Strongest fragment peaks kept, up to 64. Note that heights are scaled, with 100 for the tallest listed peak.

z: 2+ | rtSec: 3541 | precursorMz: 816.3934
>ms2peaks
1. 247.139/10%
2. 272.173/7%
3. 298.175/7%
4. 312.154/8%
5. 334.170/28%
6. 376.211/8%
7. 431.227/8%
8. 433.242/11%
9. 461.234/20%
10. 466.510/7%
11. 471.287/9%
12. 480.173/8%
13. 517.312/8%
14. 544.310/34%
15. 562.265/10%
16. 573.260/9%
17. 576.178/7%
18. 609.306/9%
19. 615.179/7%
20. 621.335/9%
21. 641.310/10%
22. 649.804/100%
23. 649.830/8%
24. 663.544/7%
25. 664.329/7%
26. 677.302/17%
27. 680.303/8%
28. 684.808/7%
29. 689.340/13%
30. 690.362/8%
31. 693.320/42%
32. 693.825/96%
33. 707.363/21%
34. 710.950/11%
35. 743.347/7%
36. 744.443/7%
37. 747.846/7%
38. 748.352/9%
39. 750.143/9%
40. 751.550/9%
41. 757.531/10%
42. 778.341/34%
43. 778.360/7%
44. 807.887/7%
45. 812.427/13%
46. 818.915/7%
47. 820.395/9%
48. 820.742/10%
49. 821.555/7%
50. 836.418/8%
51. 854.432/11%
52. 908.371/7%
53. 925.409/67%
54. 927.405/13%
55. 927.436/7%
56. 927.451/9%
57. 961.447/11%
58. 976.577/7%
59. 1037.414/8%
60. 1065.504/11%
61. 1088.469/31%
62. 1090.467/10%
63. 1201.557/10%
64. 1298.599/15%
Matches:
1) FVSPLYFTDC(+57.02)NLR (confidence 0.50)
2) FVSPIYFTDC(+57.02)NLR (confidence 0.50)
Leucine and isoleucine cannot be told apart here.
Fragment annotation, taking the likeliest candidate:
649.804: y10²⁺
925.409: y7
693.320: y11²⁺
544.310: b5
1088.469: y8
334.170: b3
707.363: b6
461.234: internal SPLY
677.302: y5
1298.599: y10
854.432: b7
562.265: y4
1201.557: y9
641.310: y10-NH3²⁺
247.139: b2
431.227: b4
836.418: b7-H2O
778.360: y6
684.808: y11-NH3²⁺
298.175: internal SPL
807.887: parent-NH3²⁺
908.371: y7-NH3

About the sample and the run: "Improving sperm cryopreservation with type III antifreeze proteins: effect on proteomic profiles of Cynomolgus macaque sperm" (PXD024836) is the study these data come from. Recorded for this sample: organism: Macaca fascicularis; material: sperm. The protease here was trypsin. Measured on timsTOF Pro.